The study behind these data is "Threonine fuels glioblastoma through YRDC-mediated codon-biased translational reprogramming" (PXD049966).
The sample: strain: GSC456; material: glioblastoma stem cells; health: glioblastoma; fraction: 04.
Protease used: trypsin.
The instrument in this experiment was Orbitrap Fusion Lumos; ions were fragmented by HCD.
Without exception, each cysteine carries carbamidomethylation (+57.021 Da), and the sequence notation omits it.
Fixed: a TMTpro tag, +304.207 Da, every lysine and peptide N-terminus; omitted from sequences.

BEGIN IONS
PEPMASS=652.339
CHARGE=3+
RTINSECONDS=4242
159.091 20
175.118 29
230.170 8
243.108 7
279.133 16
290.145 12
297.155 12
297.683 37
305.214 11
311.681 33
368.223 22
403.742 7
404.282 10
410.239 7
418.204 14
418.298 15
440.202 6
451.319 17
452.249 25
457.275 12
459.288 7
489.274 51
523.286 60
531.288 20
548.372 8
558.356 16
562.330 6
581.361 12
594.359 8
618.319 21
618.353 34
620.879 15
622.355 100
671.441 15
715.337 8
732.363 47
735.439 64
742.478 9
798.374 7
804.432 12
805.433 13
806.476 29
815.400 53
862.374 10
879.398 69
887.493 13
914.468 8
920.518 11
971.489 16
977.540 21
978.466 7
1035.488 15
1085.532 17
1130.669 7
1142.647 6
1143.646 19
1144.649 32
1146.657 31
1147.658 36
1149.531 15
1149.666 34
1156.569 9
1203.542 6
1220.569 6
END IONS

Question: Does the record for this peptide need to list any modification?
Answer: Yes. Modification(s): oxidation on M1 and oxidation on M9.

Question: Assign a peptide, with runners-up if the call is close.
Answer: M(+15.99)AVLANGVM(+15.99)NSLQDR [99%]

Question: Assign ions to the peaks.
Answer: 622.355 -> b3, 879.398 -> y7, 735.439 -> b4, 523.286 -> b2, 815.400 -> y7-CH4SO, 732.363 -> y6, 175.118 -> y1, 806.476 -> b5, 452.249 -> b1, 618.319 -> y5, 977.540 -> b7, 531.288 -> y4, 1085.532 -> y10-CH4SO, 971.489 -> y9-CH4SO, 558.356 -> b3-CH4SO, 1149.531 -> y10, 1035.488 -> y9, 671.441 -> b4-CH4SO, 418.204 -> y3, 290.145 -> y2, 305.214 -> intact tag, 920.518 -> b6, 862.374 -> y7-NH3, 742.478 -> b5-CH4SO, 1156.569 -> y11-CH4SO, 594.359 -> a3, 914.468 -> y8-CH4SO, 715.337 -> y6-NH3, 459.288 -> b2-CH4SO, 978.466 -> y8, 243.108 -> internal ANG, 440.202 -> y7^2, 1220.569 -> y11, 1203.542 -> y11-NH3

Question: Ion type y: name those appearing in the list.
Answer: y1, y2, y3, y4, y5, y6, y7, y8, y9, y10 and y11.

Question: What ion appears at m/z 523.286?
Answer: The identity of the m/z 523.286 peak is b2: the first 2 residues (MA), charge 1+.

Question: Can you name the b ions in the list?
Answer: b1, b2, b3, b4, b5, b6 and b7.

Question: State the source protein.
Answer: ADP-ribosylation factor GTPase-activating protein 2 (ARFGAP2, Q8N6H7), residues 503 to 517.